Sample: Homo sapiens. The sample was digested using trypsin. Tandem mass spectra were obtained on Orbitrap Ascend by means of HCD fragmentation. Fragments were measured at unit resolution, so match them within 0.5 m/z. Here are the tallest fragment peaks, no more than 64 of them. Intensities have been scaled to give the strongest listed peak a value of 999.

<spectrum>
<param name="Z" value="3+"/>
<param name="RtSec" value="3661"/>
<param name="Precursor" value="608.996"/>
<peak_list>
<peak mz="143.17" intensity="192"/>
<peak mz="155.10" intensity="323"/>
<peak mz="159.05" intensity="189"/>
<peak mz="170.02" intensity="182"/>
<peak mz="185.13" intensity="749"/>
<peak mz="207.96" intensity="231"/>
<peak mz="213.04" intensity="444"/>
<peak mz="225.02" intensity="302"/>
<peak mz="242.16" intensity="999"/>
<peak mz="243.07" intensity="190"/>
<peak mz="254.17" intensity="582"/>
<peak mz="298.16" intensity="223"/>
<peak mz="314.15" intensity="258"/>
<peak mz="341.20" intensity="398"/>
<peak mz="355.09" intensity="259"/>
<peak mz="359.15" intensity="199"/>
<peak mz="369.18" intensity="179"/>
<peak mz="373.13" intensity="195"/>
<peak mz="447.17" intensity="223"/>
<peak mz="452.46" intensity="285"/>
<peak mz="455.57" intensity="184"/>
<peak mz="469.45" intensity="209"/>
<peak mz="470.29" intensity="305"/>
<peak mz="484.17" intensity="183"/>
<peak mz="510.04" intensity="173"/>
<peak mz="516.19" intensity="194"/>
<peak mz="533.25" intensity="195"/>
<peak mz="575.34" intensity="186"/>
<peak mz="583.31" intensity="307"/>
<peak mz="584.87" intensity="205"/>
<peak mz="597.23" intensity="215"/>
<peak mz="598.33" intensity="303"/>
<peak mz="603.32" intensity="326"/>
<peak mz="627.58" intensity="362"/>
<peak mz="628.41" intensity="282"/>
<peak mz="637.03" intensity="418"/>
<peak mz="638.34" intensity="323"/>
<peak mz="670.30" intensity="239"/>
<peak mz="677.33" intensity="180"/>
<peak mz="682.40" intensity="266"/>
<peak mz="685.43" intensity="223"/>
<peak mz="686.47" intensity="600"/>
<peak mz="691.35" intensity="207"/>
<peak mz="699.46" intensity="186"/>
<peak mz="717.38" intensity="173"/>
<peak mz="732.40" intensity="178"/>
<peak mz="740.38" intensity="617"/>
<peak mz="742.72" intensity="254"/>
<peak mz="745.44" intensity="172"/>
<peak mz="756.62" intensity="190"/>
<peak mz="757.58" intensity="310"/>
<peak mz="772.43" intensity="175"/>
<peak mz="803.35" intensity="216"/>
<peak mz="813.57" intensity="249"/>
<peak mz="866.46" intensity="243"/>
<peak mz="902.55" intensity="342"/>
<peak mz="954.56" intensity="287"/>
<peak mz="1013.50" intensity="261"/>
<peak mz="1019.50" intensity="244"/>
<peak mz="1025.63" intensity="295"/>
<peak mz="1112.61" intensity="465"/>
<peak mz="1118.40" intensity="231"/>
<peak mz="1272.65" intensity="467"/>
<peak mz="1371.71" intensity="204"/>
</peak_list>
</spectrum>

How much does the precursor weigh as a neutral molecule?
1823.966 Da, which is the difference m/z − 1.00728 multiplied by 3.

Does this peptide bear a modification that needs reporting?
Yes, specifically carbamidomethylation on C6 and a heavy SILAC label on K16.

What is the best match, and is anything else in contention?
LQVIVC(cam)SATLHSFDVK(+8), probability 99%

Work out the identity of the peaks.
[(155.10, "y1"), (185.13, "y3^2"), (242.16, "b2"), (254.17, "y2"), (341.20, "b3"), (369.18, "y3"), (516.19, "y4"), (603.32, "y5"), (637.03, "y11^2"), (677.33, "y12-18^2"), (685.43, "a6"), (686.47, "y12^2"), (740.38, "y6"), (772.43, "a7"), (954.56, "y8"), (1025.63, "y9"), (1112.61, "y10"), (1272.65, "y11"), (1371.71, "y12")]